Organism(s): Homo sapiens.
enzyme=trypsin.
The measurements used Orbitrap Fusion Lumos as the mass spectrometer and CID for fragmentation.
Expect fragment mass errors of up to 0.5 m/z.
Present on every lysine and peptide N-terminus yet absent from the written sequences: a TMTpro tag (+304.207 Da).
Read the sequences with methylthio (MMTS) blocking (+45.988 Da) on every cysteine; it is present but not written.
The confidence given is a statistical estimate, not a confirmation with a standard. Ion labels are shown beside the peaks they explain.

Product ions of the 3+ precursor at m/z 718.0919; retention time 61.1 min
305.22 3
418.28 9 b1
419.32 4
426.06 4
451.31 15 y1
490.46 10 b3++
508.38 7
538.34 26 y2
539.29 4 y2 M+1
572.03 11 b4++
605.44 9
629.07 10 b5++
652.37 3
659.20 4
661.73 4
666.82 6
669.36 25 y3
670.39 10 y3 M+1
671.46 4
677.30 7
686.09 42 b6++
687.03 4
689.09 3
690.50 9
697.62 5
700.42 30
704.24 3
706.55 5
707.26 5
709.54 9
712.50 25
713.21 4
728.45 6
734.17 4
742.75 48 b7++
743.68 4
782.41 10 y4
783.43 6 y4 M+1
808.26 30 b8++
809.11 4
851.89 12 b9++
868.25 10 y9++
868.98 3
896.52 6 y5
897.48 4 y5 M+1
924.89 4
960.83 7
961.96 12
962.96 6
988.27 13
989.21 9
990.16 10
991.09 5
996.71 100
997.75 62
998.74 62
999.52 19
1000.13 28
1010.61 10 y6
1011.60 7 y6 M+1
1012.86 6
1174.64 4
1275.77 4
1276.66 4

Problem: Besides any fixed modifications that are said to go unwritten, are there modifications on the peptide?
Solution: No.

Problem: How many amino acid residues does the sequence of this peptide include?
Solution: Number of residues: 10.

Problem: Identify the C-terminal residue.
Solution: Lysine (K).

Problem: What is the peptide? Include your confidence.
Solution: IKEYNNLMSK
Estimated confidence: confident, 99%
Close rivals: none found